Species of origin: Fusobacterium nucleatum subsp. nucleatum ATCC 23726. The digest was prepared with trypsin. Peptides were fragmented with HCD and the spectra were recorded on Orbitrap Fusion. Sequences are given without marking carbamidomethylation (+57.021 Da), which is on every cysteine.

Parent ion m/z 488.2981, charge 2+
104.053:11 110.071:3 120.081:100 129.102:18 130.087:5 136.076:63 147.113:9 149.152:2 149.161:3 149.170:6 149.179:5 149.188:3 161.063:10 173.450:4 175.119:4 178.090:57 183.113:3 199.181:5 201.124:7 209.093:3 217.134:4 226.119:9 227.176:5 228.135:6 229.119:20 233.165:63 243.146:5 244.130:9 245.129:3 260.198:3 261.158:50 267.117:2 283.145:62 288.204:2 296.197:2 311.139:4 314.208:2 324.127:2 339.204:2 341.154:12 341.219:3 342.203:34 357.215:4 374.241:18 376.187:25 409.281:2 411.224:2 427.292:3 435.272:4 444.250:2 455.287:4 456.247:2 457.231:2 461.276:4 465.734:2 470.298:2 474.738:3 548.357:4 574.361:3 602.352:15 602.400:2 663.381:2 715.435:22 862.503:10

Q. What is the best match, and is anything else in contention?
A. IFLDLLNK (confidence 95%)

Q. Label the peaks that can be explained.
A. 120.081 immonium F, 129.102 y1-H2O+, 130.087 y1-NH3+, 147.113 y1+, 199.181 internal-LL-CO, 201.124 internal-LD-CO, 227.176 internal-LL, 228.135 internal-LN, 229.119 internal-LD, 233.165 a2+, 243.146 b2-H2O+, 244.130 y2-NH3+, 261.158 b2+, 341.219 internal-LLN, 342.203 internal-LDL, 357.215 y3-NH3+, 374.241 b3+, 376.187 internal-FLD, 455.287 internal-LDLL, 470.298 y4-NH3+, 574.361 a5+, 602.352 b5+, 715.435 b6+, 862.503 y7+

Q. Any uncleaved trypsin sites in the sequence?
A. None present.

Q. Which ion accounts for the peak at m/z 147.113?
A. The peak at m/z 147.113 is assigned to y1+, which represents the last residue (K), charge 1+.

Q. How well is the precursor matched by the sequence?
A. From the calculated m/z, 488.2973, an error of +1.6 ppm follows.